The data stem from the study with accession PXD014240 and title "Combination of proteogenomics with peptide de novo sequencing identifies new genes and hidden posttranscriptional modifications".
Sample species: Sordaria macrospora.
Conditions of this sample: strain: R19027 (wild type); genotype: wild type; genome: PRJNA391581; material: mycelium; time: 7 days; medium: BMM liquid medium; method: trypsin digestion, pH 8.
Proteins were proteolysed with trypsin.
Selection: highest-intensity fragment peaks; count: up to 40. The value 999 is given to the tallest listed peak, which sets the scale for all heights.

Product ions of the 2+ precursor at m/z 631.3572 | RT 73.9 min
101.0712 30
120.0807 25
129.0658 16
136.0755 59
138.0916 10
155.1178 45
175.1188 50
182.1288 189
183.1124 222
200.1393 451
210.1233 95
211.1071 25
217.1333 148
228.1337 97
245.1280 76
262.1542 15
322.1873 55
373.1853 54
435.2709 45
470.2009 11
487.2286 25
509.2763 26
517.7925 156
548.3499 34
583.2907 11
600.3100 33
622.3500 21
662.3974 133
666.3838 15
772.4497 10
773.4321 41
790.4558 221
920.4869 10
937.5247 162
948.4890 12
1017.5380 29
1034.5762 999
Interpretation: QVPFQNLIFR
Assignment confidence: very strong
Formula: C60H92N16O14
Calculated mass: 1260.6979 Da
Matched intensity: 82%
Protein match: Peptide hydrolase (SMACR_01971, A0A8S8ZK20)
Position in protein: 106-115
Measured neutral mass: 1260.700 Da
Marked peaks:
175.1188,y1
322.1873,y2
435.2709,y3
548.3499,y4
662.3974,y5
790.4558,y6
937.5247,y7
1034.5762,y8
517.7925,y8++
228.1337,b2
600.3100,b5
773.4321,y6-NH3
509.2763,y8-NH3++
210.1233,b2-H2O
211.1071,b2-NH3
583.2907,b5-NH3
101.0712,a1
200.1393,a2
622.3500,p-H2O++
217.1333,int. PF-CO
245.1280,int. PF
373.1853,int. PFQ
487.2286,int. PFQN
120.0807,immonium F